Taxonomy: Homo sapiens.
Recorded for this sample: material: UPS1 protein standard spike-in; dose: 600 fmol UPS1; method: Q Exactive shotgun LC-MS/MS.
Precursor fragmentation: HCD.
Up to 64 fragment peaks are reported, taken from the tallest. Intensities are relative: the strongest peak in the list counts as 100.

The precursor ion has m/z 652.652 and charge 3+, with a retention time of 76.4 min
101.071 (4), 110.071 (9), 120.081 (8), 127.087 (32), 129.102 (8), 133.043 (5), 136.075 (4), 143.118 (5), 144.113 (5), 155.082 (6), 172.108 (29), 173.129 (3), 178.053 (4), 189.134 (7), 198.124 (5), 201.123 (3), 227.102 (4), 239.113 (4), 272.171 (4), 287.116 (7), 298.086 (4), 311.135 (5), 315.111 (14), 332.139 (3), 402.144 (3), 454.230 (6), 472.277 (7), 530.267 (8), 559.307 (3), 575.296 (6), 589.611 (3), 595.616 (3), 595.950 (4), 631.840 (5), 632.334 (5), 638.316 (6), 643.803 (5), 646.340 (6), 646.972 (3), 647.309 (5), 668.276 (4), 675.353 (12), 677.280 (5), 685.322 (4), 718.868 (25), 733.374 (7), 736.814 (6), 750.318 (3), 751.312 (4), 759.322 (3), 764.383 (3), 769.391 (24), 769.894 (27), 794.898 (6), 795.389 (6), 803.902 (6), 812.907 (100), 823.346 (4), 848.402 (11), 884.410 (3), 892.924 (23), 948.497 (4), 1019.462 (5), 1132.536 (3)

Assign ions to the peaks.
272.171: y2 | 454.230: y7^2+ | 575.296: y9^2+ | 631.840: y10^2+ | 675.353: y11^2+ | 718.868: y12^2+ | 769.391: y13^2+ | 812.907: y14^2+ | 892.924: y15^2+ | 595.616: y15^3+ | 172.108: b1 | 332.139: b2 | 1019.462: y8-NH3 | 803.902: y14-H2O^2+ | 884.410: y15-NH3^2+ | 315.111: b2-NH3 | 402.144: b3-NH3 | 144.113: a1 | 646.972: precursor-NH3^3+ | 173.129: int(SL-CO) | 201.123: int(SL) | 120.081: F immonium | 133.043: C(cam) immonium | 595.950: y15^3+ iso1 | 647.309: precursor-NH3^3+ iso1 | 769.894: y13^2+ iso1

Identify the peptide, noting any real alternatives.
[+43.0058]-KC[+57.0215]STSSLLEAC[+57.0215]TFRRP
Match probability: 99%